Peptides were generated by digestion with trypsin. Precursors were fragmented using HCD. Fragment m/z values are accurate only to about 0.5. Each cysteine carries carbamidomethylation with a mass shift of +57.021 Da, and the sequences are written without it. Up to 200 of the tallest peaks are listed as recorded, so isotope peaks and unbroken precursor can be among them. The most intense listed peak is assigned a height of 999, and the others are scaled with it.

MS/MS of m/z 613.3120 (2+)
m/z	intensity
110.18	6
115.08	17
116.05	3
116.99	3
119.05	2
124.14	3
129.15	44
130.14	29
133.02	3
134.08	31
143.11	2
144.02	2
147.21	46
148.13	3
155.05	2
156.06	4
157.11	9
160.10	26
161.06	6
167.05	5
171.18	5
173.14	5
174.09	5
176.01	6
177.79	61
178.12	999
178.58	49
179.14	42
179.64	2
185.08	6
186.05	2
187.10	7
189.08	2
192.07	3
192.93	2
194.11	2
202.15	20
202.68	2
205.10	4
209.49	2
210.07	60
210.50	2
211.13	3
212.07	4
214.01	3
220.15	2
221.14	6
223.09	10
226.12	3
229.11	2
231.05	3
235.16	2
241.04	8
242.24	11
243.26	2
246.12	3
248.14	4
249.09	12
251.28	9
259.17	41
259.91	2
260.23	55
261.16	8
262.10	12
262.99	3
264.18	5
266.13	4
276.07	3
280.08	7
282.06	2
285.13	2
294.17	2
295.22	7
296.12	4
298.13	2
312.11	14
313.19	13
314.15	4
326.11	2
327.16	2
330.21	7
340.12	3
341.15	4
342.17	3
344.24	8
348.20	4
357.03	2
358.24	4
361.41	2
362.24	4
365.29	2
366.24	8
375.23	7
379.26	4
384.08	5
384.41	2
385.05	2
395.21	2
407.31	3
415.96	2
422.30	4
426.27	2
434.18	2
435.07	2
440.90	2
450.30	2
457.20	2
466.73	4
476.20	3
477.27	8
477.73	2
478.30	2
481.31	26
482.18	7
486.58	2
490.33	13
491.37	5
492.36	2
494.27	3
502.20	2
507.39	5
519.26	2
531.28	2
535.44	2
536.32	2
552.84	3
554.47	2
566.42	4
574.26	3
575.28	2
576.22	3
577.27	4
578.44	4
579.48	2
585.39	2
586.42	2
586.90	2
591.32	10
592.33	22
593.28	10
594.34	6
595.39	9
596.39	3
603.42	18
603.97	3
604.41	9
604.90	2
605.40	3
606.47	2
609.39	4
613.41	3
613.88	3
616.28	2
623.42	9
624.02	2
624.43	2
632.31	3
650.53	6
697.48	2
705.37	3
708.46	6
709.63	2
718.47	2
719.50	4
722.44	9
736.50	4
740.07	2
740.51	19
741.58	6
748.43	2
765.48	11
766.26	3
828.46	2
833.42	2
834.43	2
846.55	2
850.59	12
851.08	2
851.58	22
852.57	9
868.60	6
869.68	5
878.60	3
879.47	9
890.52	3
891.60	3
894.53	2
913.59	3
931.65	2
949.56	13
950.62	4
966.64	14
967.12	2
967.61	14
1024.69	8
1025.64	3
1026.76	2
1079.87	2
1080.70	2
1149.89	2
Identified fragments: y1 +K = 147.21; y2 +L = 260.23; b2 +SN = 202.15; b3 +G = 259.17; y1-H2O = 129.15
Best candidate: SNGVQHLDDLK
Match probability: 90%
Mods: none | Elemental formula: C51H84N16O19 | Calculated monoisotopic mass: 1224.6099 Da | Mass error: -0.3 ppm | Cleavages seen: 4 of 10 | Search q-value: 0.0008